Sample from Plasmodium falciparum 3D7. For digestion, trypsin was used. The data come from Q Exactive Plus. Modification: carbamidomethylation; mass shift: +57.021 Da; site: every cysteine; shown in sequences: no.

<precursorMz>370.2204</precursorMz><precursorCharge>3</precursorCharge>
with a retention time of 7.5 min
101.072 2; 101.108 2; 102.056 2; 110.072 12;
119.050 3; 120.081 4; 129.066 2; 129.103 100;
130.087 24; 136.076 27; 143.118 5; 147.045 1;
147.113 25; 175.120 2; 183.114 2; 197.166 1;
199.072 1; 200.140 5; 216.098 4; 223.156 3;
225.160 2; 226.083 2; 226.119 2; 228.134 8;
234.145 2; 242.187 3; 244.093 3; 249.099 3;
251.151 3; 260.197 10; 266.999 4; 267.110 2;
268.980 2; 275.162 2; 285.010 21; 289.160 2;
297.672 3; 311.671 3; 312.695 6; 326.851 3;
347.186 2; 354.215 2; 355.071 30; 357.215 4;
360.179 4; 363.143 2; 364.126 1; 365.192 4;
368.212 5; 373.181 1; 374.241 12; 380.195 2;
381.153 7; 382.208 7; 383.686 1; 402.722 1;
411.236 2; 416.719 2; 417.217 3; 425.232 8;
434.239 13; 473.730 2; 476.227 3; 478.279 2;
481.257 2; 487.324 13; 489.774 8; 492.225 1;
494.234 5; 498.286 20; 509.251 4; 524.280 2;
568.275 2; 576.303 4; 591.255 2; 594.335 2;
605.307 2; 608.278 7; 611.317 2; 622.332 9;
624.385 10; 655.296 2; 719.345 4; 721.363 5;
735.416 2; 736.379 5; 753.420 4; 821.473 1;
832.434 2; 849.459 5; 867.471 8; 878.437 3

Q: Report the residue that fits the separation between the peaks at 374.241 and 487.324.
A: The interval measures 113.083 and matches leucine or isoleucine (L/I), residue mass 113.084.

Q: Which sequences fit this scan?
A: LKNEHINIK
Chance of being right: 99%

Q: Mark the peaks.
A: 101.108 imm(K), 102.056 imm(E), 110.072 imm(H), 129.103 y1-H2O, 130.087 y1-NH3, 147.113 y1, 225.160 b2-NH3, 242.187 b2, 260.197 y2, 311.671 b5^2, 312.695 y5^2, 357.215 y3-NH3, 363.143 internal NEH-H2O, 365.192 internal HIN, 368.212 b6^2, 374.241 y3, 380.195 internal EHI, 381.153 internal NEH, 416.719 b7-NH3^2, 425.232 b7^2, 434.239 y7^2, 478.279 internal HINI, 487.324 y4, 489.774 y8-NH3^2, 494.234 internal NEHI, 498.286 y8^2, 509.251 internal KNEH, 594.335 a5, 605.307 b5-NH3, 622.332 b5, 624.385 y5, 735.416 b6, 753.420 y6, 832.434 b7-NH3, 849.459 b7, 867.471 y7

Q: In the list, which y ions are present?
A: y1, y2, y3, y4, y5, y6, y7 and y8.

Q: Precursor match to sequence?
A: Expected m/z 370.2206; deviation -0.6 ppm.

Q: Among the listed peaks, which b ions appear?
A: b2, b5, b6 and b7.

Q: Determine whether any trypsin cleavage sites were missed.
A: 1 (after K2).